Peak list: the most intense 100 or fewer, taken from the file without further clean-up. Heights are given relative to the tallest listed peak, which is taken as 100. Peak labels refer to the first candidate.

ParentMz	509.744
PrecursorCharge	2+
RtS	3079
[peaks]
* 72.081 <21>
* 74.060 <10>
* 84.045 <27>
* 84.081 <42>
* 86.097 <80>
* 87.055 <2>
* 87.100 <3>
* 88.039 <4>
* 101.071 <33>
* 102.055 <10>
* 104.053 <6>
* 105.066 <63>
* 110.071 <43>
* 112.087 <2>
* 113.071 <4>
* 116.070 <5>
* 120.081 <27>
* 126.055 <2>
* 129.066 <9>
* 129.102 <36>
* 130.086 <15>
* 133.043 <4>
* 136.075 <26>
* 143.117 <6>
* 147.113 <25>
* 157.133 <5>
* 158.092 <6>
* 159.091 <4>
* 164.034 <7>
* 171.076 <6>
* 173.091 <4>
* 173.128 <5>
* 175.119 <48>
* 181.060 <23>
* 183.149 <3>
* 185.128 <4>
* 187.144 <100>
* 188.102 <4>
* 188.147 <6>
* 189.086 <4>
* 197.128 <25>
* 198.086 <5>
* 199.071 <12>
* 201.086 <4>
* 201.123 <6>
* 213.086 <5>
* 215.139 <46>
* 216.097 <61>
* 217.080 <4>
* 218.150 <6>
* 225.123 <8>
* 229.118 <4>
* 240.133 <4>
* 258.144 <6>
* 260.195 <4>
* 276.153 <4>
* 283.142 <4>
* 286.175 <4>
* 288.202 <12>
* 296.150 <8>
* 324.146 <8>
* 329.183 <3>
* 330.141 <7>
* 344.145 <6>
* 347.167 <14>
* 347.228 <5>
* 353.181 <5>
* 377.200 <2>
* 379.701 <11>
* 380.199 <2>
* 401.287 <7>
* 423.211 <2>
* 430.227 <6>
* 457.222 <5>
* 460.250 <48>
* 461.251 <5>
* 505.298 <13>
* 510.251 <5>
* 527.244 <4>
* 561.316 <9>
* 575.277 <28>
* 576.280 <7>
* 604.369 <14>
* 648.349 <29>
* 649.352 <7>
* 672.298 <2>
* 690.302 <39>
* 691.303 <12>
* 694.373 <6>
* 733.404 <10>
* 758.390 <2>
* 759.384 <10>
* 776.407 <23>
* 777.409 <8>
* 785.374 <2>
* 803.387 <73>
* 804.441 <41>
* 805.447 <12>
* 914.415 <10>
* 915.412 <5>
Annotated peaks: 175.119 y1, 347.167 y3, 460.250 y4, 575.277 y5, 690.302 y6, 803.387 y7, 216.097 b2, 329.183 b3, 158.092 y1-NH3, 330.141 y3-NH3, 672.298 y6-H2O, 785.374 y7-H2O, 914.415 y8-NH3, 457.222 y8-H2O²⁺, 198.086 b2-H2O, 199.071 b2-NH3, 188.102 a2, 344.145 internal-LDD, 84.045 imm Q-NH3, 86.097 imm L/I, 88.039 imm D, 101.071 imm Q, 112.087 imm R-NH3, 87.100 imm L/I isotope, 461.251 y4 isotope, 576.280 y5 isotope, 691.303 y6 isotope, 915.412 y8-NH3 isotope
Proposed peptide: SQLDDIGDR
Chance of being right: 0.99
Chemical formula: C40H67N13O18; Explained intensity: 37%; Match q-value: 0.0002; Order taken from the database: S1-Q2, G7-D8

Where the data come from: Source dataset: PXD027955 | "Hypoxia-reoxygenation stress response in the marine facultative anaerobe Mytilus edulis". The sample was sourced from Mytilus edulis. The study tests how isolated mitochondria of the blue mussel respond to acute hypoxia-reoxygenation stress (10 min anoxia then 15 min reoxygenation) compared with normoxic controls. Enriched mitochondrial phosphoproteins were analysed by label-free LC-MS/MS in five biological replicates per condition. Protease used: trypsin. The measurements were made on Q Exactive.